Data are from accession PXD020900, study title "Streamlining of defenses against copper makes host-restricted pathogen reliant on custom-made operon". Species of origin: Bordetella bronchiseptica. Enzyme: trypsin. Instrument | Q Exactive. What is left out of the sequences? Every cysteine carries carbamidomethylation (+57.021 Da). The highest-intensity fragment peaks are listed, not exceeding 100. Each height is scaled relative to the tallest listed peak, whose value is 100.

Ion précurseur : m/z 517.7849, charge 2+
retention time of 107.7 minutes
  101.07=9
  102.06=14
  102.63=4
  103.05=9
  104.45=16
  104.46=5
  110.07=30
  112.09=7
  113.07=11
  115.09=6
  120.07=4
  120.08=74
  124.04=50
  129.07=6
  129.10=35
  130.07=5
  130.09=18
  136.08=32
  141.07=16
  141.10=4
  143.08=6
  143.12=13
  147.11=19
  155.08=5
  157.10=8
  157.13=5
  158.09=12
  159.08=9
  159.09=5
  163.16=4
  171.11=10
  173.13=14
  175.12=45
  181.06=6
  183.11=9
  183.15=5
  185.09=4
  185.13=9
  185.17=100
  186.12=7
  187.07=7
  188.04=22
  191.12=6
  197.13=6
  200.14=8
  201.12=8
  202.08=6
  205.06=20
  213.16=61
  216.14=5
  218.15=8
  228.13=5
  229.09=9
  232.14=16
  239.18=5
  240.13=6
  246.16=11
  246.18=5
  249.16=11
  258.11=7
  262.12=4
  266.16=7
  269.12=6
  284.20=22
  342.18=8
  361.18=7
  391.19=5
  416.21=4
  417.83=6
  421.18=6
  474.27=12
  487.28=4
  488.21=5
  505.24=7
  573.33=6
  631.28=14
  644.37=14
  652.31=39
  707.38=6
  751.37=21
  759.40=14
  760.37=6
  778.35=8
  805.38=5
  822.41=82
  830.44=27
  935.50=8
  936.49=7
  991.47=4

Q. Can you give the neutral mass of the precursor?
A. Mass (neutral) 1033.555 Da, computed as (m/z − 1.00728) × 2.

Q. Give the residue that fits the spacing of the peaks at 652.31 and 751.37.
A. gap=99.06; residue=valine (V); residue mass=99.07

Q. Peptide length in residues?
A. 9 amino acid residues.

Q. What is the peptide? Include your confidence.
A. VLAVFNSER
Match confidence: confident
Other contenders: none

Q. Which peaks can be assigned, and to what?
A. 102.06 is imm E; 112.09 is imm R-NH3; 120.08 is imm F; 143.12 is internal-AV-CO; 157.13 is internal-LA-CO; 158.09 is y_1-NH3; 171.11 is internal-AV; 175.12 is y_1; 185.13 is internal-LA; 185.17 is a_2; 202.08 is internal-NS; 213.16 is b_2; 284.20 is b_3; 391.19 is y_3; 488.21 is y_4-NH3; 505.24 is y_4; 644.37 is b_6; 652.31 is y_5; 751.37 is y_6; 805.38 is y_7-NH3; 822.41 is y_7; 935.50 is y_8
Probable second peptide in the scan: GM[Oxidation]ADAVLEGR, 2+, precursor 517.75. Ions: 205.06 is b_2; 232.14 is y_2; 361.18 is y_3; 474.27 is y_4; 573.33 is y_5; 759.40 is y_7; 830.44 is y_8